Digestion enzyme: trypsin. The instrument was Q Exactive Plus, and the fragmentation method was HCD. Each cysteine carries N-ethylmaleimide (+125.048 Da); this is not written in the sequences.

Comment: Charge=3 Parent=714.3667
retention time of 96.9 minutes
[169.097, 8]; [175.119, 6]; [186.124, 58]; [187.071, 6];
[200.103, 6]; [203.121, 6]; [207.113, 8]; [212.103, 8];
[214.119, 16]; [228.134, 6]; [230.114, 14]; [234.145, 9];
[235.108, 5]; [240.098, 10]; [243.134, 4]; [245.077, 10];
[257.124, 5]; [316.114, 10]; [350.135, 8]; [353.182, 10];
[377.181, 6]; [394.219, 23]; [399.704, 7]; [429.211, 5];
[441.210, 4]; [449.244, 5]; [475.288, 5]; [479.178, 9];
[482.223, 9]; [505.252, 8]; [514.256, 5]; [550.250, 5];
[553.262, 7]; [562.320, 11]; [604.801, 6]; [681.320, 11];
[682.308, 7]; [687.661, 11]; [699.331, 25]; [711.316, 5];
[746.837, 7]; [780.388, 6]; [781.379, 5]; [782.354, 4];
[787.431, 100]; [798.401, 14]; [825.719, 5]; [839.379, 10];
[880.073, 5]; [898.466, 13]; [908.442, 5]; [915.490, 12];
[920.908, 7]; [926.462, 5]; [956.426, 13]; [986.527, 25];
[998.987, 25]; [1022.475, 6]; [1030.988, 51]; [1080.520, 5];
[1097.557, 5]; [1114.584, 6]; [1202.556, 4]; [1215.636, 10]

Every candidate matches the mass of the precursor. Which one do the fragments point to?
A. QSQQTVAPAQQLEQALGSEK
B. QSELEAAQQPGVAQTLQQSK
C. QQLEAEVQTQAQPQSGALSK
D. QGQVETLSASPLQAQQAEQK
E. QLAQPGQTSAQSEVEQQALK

C, QQLEAEVQTQAQPQSGALSK.

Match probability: 99%
Fragment annotation: 234.15 -> y2, 475.29 -> y5, 562.32 -> y6, 787.43 -> y8, 394.22 -> y8++, 915.49 -> y9, 986.53 -> y10, 1114.58 -> y11, 1215.64 -> y12, 257.12 -> b2, 699.33 -> b6, 798.40 -> b7, 926.46 -> b8, 898.47 -> y9-NH3, 449.24 -> y9-H2O++, 1097.56 -> y11-NH3, 240.10 -> b2-NH3, 353.18 -> b3-NH3, 482.22 -> b4-NH3, 553.26 -> b5-NH3, 681.32 -> b6-H2O, 682.31 -> b6-NH3, 780.39 -> b7-H2O, 781.38 -> b7-NH3, 908.44 -> b8-H2O, 200.10 -> int QA, 212.10 -> int QT-H2O, 228.13 -> int VQ, 230.11 -> int QT, 243.13 -> int LE, 429.21 -> int QTQA, 441.21 -> int QPQS